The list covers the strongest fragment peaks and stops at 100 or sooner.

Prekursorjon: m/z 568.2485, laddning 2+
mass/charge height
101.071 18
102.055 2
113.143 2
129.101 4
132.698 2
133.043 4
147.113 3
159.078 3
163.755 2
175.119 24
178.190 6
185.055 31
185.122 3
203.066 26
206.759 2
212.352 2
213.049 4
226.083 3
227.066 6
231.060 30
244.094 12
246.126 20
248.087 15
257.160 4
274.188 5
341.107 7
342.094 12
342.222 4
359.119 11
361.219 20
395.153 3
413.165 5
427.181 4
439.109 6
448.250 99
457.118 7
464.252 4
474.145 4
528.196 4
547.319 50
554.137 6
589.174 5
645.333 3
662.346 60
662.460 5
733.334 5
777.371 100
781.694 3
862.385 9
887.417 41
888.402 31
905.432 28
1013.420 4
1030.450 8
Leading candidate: DDQDDVSSVR (99%)
Mods: none
Chemical formula: C43H70N14O22
Mass error: +3.1 ppm
Measured neutral mass: 1134.482 Da
Peak identities:
y7 777.37
y4 448.25
y6 662.35
y5 547.32
y8-H2O 887.42
y8-NH3 888.40
b2 231.06
y8 905.43
a2 203.07
y1 175.12
y3 361.22
imm(Q) 101.07
internal-DQ 244.09
b3-NH3 342.09
b3 359.12
b4-NH3 457.12
b3-H2O 341.11
b5 589.17
y2 274.19
y2-NH3 257.16
b2-H2O 213.05
b4 474.15

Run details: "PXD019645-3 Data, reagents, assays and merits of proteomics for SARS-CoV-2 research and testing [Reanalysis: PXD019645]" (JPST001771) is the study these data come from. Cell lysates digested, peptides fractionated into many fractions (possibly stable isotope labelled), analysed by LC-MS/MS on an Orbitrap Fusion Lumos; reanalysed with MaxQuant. Recorded for this sample: material: cells. Digestion protease: trypsin. The instrument in this experiment was Orbitrap Fusion Lumos.